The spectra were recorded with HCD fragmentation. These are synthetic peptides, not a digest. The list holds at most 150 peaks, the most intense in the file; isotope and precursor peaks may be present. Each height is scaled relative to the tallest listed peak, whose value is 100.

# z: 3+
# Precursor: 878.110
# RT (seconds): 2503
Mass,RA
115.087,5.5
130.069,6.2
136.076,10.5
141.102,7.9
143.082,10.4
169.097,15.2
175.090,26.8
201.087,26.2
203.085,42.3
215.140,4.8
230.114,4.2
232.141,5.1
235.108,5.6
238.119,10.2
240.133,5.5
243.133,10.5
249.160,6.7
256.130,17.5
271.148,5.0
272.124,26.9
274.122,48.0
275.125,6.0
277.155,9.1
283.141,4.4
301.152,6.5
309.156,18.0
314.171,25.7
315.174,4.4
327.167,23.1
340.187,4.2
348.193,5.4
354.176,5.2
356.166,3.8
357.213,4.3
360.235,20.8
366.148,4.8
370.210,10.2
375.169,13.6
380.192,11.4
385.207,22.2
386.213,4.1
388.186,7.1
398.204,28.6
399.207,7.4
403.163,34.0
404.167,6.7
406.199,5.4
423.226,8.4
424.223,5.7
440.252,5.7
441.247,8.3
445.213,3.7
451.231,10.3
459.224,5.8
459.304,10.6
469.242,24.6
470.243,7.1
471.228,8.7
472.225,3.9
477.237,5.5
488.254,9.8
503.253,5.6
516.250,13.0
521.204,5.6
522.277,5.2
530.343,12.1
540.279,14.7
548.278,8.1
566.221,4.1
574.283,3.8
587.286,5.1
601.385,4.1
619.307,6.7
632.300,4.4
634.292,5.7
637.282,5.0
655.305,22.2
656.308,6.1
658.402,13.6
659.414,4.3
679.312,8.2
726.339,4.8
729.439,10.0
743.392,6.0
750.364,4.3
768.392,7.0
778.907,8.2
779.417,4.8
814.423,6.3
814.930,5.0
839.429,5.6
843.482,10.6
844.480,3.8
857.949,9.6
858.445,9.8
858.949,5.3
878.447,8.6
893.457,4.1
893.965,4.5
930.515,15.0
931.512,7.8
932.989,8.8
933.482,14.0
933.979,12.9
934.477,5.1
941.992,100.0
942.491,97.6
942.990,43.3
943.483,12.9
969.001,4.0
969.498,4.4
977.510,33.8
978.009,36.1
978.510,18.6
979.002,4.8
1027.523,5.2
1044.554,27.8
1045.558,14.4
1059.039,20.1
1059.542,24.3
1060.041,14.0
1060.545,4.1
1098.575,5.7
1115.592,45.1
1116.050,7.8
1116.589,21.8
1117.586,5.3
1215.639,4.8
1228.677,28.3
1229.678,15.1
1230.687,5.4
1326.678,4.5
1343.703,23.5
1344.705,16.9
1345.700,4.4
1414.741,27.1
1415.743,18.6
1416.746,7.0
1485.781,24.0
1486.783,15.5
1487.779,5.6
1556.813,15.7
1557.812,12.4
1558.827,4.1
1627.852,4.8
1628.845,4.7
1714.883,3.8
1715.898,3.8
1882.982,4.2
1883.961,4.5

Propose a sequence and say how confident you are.
MAAELYAPASAAAADLANSNAGAAVGRK
Estimated confidence: high, 99%

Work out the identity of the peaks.
int. AA-CO 115.087
immonium Y 136.076
int. AP-CO 141.102
int. AA 143.082
int. AP 169.097
a2 175.090
int. AE 201.087
b2 203.085
int. EL-CO 215.140
int. ASA 230.114
int. YA 235.108
int. PAS-H2O 238.119
int. APA 240.133
int. EL 243.133
int. LY-CO 249.160
int. PAS 256.130
int. AAE 272.124
b3 274.122
b3 isotope 275.125
int. LY 277.155
int. ASAA 301.152
int. AEL 314.171
int. AEL isotope 315.174
int. APAS 327.167
int. LYA 348.193
y3 360.235
a4 375.169
int. AAEL 385.207
int. AAEL isotope 386.213
int. ELY-H2O 388.186
int. PASAA 398.204
int. PASAA isotope 399.207
b4 403.163
b4 isotope 404.167
int. ELY 406.199
y4 459.304
int. PASAAA 469.242
int. PASAAA isotope 470.243
int. AELY 477.237
a5 488.254
b5 516.250
y5 530.343
y7 658.402
b6 679.312
y8 729.439
y16²⁺ 743.392
y17²⁺ 778.907
y18²⁺ 814.423
y18²⁺ isotope 814.930
y9 843.482
y9 isotope 844.480
y19²⁺ 857.949
y19²⁺ isotope 858.445
y19²⁺ 2nd isotope 858.949
y20²⁺ 893.457
y20²⁺ isotope 893.965
y10 930.515
y10 isotope 931.512
y21-H2O²⁺ 932.989
y21-NH3²⁺ 933.482
y21-NH3²⁺ isotope 933.979
y21-NH3²⁺ 2nd isotope 934.477
y21²⁺ 941.992
y21²⁺ isotope 942.491
y21²⁺ 2nd isotope 942.990
y22-NH3²⁺ 969.001
y22-NH3²⁺ isotope 969.498
y22²⁺ 977.510
y22²⁺ isotope 978.009
y22²⁺ 2nd isotope 978.510
y11-NH3 1027.523
y11 1044.554
y11 isotope 1045.558
y23²⁺ 1059.039
y23²⁺ isotope 1059.542
y23²⁺ 2nd isotope 1060.041
y23²⁺ 3rd isotope 1060.545
y12-NH3 1098.575
y12 1115.592
y12 isotope 1116.589
y12 2nd isotope 1117.586
y13 1228.677
y13 isotope 1229.678
y13 2nd isotope 1230.687
y14-NH3 1326.678
y14 1343.703
y14 isotope 1344.705
y14 2nd isotope 1345.700
y15 1414.741
y15 isotope 1415.743
y15 2nd isotope 1416.746
y16 1485.781
y16 isotope 1486.783
y16 2nd isotope 1487.779
y17 1556.813
y17 isotope 1557.812
y17 2nd isotope 1558.827
y18 1627.852
y18 isotope 1628.845
y19 1714.883
y19 isotope 1715.898
y21 1882.982

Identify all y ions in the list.
y3, y4, y5, y7, y8, y9, y10, y11, y12, y13, y14, y15, y16, y17, y18, y19, y20, y21, y22 and y23.

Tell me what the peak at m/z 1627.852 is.
mz=1627.852; ion=y18; description=the last 18 residues (AAAADLANSNAGAAVGRK), charge 1+

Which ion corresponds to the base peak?
The m/z 941.992 peak is y21²⁺, meaning the last 21 residues (PASAAAADLANSNAGAAVGRK), charge 2+.

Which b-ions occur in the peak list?
b2, b3, b4, b5 and b6.